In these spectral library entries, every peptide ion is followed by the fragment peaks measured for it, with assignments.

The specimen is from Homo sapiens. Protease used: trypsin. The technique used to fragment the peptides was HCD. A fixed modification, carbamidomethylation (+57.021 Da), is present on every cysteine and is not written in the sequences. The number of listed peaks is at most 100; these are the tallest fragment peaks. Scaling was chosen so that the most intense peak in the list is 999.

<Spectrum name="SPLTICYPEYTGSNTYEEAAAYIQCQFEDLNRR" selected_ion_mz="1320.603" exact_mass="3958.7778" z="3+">
<mz>115.087 120.081 131.118 133.043 136.076 157.097 175.119 183.149 185.092 187.144 197.129 199.108 211.144 215.139 227.102 252.171 268.129 274.121 280.165 284.160 294.181 296.105 298.176 310.212 312.191 324.102 337.189 346.176 353.217 354.201 355.198 363.203 371.230 375.169 379.271 381.213 390.165 397.281 399.223 402.245 407.265 411.133 425.283 449.279 450.229 459.266 466.302 476.292 484.313 494.297 499.257 512.309 517.265 529.334 541.242 541.320 558.346 563.317 581.328 596.271 613.301 619.287 654.328 656.345 672.336 673.371 683.318 704.306 739.865 817.394 821.395 821.886 835.397 856.906 857.413 892.430 927.947 928.446 992.469 1139.025 1189.029 1289.595 1290.079 1318.100 1318.601 1348.606 1368.620 1450.165 1450.645 1515.162 1554.678 1563.186 1624.734 1636.209 1644.719 1645.216 1724.729 1725.228 1781.777 1832.291</mz>
<intensity>36 41 28 116 131 333 259 210 341 118 47 52 178 133 126 28 50 69 329 59 522 113 290 31 204 55 31 60 30 48 66 121 64 79 33 999 50 31 441 38 70 58 41 31 36 59 80 47 109 319 50 76 44 35 32 68 251 45 53 29 30 47 53 56 64 69 47 39 51 58 54 35 32 28 39 45 45 61 45 35 29 36 30 56 101 29 72 59 134 39 90 317 31 34 70 164 81 189 44 38</intensity>
<annotation>"" "imm(F)" "" "imm(C(cam))" "imm(Y)" "a2+" "y1+" "internal PL-CO" "b2+" "internal LT-CO" "internal LT-H2O" "internal PE-CO" "internal PL" "internal LT" "internal PE" "" "" "internal IC" "b3-H2O+" "" "internal PLT-H2O" "internal CY-CO" "b3+" "" "internal PLT" "internal CY" "y5++" "" "" "" "" "" "a4+" "internal TIC" "" "b4-H2O+" "internal YPE" "" "b4+" "" "" "" "" "" "" "" "" "" "a5+" "b5-H2O+" "" "b5+" "" "" "" "y4-NH3+" "y4+" "" "" "" "" "y9++" "b6-H2O+" "y5-NH3+" "b6+" "y5+" "y10++" "" "y11++" "b7-H2O+" "y12++" "" "b7+" "y13++" "y13++ M+1" "y14++" "y15++" "y15++ M+1" "y16++" "" "y19++" "y21++" "" "y22++" "y22++ M+1" "y10-NH3+" "y23++" "y24++" "" "" "y26-NH3++" "y26++" "y12-NH3+" "y27-NH3++" "y27++" "y27++ M+1" "y28++" "y28++ M+1" "" ""</annotation>
</Spectrum>
Chance of being right: 99%

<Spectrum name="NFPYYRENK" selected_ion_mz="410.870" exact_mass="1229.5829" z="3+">
<mz>86.097 87.056 88.040 91.055 101.071 102.055 110.072 120.081 129.102 130.065 130.086 131.081 136.076 143.117 147.113 157.133 159.076 169.097 171.101 172.075 173.129 175.087 175.119 184.074 186.123 197.129 200.070 201.123 203.121 215.139 217.097 225.123 228.064 233.128 234.124 240.134 241.658 243.133 249.123 251.101 258.145 261.123 261.155 262.118 277.119 281.635 288.201 290.640 297.123 304.162 311.159 312.180 319.165 323.831 325.696 325.864 345.188 346.191 347.189 347.671 351.190 355.188 357.845 393.171 393.240 399.518 405.214 415.191 417.728 419.241 421.195 428.205 433.204 436.716 437.730 469.773 474.266 476.237 476.733 485.243 496.253 501.773 524.254 537.300 555.266 557.277 558.776 560.252 580.273 608.323 663.346 676.408 692.338 694.333 709.359 744.326 823.372 841.375 855.394 872.426</mz>
<intensity>650 103 42 46 56 105 155 927 385 93 115 29 172 36 215 61 36 71 31 28 83 296 180 47 71 211 84 58 28 187 161 80 30 206 621 38 59 52 32 35 26 60 73 60 64 62 30 219 132 234 30 50 26 205 31 31 131 324 47 64 32 59 40 63 44 63 28 66 29 59 72 32 310 452 69 45 42 49 93 999 30 72 30 39 33 34 31 60 373 30 31 29 43 39 168 28 35 46 35 169</intensity>
<annotation>"" "a1+" "" "" "" "imm(E)" "" "imm(F)" "y1-H2O+" "" "y1-NH3+" "y2++" "imm(Y)" "" "y1+" "" "" "" "" "" "" "" "" "" "" "" "" "" "" "" "" "" "" "" "a2+" "" "" "" "" "" "" "" "y2+" "b2+" "" "" "" "" "" "" "" "" "" "y7+++" "" "" "" "" "" "" "" "y5++" "" "" "" "" "" "" "" "" "" "y6-NH3++" "" "y6++" "" "" "" "y7-H2O++" "y7-NH3++" "y7++" "" "" "" "" "" "" "y8++" "" "" "" "" "" "y5-NH3+" "" "y5+" "" "internal PYYREN" "" "y6-NH3+" "y6+"</annotation>
</Spectrum>
Chance of being right: 99%